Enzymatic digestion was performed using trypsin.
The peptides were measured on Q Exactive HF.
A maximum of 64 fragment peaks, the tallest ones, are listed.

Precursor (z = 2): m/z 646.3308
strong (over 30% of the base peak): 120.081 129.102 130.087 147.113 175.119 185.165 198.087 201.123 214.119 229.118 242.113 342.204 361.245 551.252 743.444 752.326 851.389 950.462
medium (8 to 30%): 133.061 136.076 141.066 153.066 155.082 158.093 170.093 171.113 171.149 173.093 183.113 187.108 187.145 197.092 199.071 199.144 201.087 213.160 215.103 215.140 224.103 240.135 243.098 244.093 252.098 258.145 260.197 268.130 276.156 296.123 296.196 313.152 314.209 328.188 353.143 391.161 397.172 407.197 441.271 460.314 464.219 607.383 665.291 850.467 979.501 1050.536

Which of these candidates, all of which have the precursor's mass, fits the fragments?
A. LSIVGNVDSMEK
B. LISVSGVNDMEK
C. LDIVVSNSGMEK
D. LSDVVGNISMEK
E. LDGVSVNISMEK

C
Matched b and y ions per candidate: 5 for A, 4 for B, 12 for C, 4 for D and 4 for E.

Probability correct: 99%
Fragment matches:
129.102: y1-H2O
130.087: y1-NH3
147.113: y1
201.123: a2
229.118: b2
258.145: y2-H2O
276.156: y2
314.209: a3
328.188: int DIV
342.204: b3
407.197: y3
441.271: b4
464.219: y4
551.252: y5
665.291: y6
752.326: y7
851.389: y8
950.462: y9